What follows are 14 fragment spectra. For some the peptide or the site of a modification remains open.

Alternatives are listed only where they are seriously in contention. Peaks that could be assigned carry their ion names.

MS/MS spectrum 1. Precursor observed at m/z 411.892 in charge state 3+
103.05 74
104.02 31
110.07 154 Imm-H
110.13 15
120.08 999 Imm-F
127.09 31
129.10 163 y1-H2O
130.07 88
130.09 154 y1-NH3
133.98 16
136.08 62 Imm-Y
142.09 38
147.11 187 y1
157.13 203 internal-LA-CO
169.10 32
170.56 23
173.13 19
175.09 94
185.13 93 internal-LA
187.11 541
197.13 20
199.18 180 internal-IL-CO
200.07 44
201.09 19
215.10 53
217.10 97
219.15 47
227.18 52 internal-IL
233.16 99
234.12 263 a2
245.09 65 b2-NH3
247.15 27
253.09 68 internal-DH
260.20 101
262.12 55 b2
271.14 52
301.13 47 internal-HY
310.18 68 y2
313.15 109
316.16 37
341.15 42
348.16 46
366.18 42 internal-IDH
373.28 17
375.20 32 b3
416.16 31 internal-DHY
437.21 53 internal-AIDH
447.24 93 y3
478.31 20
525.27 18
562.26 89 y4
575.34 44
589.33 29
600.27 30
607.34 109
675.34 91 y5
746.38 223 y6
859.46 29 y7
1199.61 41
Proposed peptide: NFILAIDHYK
Reliability: 99%
Share of listed intensity explained: 62%

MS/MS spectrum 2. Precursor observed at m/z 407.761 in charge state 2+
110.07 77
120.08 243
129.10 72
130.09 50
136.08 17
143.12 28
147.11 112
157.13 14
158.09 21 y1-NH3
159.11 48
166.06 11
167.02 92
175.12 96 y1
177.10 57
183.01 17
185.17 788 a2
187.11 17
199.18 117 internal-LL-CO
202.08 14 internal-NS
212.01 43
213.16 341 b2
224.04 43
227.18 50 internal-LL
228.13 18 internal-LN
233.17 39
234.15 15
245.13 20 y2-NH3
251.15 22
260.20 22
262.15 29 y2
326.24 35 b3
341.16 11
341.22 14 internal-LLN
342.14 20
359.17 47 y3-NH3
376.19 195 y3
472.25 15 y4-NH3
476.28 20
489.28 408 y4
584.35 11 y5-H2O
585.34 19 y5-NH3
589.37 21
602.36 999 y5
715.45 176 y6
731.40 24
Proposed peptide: VLLLNSR
Reliability: 99%
Share of listed intensity explained: 75%

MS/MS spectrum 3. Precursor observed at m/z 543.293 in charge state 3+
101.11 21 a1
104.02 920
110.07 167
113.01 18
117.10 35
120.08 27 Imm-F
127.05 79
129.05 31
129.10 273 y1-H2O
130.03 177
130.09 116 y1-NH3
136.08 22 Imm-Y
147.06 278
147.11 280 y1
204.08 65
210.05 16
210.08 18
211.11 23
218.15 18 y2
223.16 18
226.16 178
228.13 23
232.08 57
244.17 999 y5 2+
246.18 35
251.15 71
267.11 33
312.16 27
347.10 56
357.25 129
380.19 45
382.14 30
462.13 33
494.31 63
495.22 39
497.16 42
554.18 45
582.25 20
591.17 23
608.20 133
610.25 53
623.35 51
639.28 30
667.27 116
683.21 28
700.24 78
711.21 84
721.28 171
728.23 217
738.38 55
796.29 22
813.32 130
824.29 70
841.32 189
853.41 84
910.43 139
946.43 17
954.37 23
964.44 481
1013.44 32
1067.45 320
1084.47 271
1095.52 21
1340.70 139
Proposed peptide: KMDRFTQYAVVAAK
Reliability: 60%

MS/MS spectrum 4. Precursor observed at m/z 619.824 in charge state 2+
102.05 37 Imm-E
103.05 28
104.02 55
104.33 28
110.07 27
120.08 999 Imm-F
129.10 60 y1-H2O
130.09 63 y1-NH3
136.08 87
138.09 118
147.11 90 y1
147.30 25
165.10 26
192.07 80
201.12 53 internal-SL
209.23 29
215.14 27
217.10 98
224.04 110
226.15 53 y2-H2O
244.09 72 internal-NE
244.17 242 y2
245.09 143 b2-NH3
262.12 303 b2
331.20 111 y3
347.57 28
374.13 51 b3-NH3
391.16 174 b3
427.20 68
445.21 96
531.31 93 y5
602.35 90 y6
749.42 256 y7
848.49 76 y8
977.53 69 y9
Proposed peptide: FNEVFASLSPK
Reliability: 99%
Share of listed intensity explained: 77%

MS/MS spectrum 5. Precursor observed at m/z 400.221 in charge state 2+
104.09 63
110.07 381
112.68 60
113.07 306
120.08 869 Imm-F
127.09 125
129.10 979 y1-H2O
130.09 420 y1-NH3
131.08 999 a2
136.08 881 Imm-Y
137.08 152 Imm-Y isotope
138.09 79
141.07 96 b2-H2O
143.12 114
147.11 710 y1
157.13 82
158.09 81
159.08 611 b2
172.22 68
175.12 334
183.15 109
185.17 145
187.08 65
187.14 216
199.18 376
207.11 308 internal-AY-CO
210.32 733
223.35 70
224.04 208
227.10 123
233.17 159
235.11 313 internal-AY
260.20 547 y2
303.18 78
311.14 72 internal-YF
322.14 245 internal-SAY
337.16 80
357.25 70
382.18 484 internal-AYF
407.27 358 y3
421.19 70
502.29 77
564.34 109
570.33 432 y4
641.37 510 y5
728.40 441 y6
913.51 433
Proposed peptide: ASAYFLK
Reliability: 99%
Share of listed intensity explained: 66%

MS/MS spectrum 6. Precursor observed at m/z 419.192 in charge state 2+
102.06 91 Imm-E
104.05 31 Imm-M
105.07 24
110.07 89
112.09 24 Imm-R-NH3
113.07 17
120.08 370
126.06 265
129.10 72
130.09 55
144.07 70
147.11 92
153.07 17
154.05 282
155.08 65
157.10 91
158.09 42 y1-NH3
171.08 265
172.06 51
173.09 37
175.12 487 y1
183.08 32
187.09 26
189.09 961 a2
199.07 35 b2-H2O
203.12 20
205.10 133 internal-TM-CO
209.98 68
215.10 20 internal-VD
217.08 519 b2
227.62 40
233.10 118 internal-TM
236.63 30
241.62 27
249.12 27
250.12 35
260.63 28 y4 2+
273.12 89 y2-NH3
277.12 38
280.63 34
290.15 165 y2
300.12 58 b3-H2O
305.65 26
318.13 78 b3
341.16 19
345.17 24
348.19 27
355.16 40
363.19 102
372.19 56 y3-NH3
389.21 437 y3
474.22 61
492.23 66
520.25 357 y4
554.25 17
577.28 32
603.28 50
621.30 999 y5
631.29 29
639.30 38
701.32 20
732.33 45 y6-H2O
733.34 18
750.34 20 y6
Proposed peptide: SETMVDR
Reliability: 99%
Share of listed intensity explained: 63%

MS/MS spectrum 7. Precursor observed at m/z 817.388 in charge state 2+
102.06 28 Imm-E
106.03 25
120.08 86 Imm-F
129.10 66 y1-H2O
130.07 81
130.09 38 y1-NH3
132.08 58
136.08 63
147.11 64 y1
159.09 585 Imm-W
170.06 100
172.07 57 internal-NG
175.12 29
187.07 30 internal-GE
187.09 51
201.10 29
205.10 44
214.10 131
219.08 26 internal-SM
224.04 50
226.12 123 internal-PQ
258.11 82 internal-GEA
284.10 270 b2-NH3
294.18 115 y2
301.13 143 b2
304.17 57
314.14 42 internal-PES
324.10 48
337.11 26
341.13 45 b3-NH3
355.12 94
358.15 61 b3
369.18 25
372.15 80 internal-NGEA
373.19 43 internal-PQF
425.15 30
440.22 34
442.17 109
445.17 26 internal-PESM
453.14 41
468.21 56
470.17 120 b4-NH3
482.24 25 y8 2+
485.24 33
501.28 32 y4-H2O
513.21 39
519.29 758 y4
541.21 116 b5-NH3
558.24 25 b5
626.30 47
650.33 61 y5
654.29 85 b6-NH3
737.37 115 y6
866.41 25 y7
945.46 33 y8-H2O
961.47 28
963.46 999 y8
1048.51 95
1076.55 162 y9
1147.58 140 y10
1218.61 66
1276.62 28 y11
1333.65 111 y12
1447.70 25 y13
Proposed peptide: WNGEALPESMPQFK
Reliability: 99%
Share of listed intensity explained: 77%

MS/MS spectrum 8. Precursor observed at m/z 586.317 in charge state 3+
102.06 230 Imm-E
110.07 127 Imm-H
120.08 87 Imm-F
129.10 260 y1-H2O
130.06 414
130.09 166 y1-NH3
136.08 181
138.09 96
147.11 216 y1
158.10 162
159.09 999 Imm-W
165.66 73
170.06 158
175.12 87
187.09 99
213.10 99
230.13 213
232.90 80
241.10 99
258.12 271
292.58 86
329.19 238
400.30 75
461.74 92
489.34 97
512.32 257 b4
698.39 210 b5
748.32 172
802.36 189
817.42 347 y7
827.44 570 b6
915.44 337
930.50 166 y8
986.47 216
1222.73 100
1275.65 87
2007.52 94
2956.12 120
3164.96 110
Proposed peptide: RLELWEIGSLHFEK
Reliability: 90%
Share of listed intensity explained: 47%

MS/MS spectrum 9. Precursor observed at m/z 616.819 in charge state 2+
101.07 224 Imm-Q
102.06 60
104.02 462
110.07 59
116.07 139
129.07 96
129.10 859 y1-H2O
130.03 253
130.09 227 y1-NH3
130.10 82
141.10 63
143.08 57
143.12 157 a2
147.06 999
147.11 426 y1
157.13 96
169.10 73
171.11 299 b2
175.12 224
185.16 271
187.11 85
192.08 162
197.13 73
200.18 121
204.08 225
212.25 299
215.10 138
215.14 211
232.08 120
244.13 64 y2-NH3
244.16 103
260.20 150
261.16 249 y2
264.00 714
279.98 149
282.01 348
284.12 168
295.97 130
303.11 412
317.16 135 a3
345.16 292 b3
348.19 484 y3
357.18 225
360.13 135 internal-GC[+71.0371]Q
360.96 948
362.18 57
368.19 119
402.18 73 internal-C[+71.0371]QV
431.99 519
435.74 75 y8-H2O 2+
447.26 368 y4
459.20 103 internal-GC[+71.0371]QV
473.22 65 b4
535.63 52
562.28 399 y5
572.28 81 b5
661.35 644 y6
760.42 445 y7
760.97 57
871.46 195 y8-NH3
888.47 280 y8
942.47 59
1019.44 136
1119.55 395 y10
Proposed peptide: IGC[+71.0371]QVVDVSNK
Reliability: 90%

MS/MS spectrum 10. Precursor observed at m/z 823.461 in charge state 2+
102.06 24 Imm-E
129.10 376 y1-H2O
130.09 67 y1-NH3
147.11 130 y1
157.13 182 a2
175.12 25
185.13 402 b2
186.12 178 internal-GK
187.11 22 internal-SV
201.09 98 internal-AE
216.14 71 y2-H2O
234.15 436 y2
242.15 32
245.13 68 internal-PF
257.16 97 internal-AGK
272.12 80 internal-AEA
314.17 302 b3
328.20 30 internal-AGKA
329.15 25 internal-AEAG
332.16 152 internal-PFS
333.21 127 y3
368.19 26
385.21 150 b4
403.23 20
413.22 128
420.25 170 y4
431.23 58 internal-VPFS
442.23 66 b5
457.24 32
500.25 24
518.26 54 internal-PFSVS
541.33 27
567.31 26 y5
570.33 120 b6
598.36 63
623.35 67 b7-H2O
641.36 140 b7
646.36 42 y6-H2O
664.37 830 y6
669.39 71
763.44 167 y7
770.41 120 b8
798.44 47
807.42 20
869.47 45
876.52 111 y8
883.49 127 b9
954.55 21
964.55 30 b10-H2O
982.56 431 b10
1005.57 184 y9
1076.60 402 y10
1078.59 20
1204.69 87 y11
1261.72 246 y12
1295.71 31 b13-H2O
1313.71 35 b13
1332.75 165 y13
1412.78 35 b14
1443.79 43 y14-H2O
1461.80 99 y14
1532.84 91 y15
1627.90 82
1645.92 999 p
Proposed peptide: LAEAGKAEIVPFSVSK
Reliability: 99%
Share of listed intensity explained: 92%

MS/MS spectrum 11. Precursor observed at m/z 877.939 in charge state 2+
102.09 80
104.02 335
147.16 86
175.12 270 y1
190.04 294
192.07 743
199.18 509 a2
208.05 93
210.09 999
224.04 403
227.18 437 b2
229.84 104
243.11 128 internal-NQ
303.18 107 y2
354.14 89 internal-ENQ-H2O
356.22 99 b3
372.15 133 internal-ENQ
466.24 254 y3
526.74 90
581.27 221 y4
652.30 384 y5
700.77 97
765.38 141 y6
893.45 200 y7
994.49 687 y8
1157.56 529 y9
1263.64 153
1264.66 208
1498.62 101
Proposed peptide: LLENQYTQIADYQR
Reliability: 99%
Share of listed intensity explained: 53%

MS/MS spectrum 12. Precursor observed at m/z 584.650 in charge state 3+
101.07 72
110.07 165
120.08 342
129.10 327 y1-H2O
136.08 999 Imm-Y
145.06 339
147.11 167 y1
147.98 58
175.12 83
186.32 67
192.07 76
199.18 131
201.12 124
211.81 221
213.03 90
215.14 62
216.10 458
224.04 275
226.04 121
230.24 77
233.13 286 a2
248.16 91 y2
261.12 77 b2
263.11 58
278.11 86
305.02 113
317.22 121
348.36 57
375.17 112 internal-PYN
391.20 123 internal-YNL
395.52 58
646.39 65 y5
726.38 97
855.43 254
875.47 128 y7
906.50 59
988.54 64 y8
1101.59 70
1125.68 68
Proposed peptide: YPYNLLINDLRETK
Reliability: 90%
Share of listed intensity explained: 39%

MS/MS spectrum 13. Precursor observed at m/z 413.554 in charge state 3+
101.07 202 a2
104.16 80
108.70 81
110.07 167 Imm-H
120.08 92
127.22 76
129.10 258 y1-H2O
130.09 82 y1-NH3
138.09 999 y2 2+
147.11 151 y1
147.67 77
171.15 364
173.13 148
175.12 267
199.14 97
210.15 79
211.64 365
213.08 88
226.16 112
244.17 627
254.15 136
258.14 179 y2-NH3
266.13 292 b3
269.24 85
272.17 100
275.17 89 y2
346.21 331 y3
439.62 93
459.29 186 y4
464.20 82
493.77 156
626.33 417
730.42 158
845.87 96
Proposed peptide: GAHQADSLIAQK
Reliability: 90%
Share of listed intensity explained: 43%

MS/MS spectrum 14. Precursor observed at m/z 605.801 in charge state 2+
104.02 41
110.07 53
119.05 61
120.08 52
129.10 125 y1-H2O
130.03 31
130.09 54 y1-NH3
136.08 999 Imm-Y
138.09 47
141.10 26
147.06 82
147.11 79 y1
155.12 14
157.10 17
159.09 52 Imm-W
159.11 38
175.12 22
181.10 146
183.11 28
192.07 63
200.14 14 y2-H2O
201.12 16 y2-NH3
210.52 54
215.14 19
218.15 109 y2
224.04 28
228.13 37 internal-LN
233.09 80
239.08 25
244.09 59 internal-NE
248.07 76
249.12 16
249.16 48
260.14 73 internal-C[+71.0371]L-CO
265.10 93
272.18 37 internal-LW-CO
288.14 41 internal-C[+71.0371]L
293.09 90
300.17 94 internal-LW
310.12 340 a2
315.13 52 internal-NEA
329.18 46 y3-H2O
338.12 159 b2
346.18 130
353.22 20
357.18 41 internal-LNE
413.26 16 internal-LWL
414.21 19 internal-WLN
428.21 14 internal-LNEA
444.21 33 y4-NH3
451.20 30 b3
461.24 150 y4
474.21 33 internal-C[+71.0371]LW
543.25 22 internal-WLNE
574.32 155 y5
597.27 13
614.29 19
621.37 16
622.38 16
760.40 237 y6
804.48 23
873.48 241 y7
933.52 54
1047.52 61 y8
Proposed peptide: YC[+71.0371]LWLNEAK
Reliability: 90%

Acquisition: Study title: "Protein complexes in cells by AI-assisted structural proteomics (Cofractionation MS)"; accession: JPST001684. Species: Bacillus subtilis subsp. subtilis str. 168. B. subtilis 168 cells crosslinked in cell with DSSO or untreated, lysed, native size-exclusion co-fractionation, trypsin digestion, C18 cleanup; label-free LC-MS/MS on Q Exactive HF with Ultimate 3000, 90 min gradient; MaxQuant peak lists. The peptides come from proteins digested with trypsin.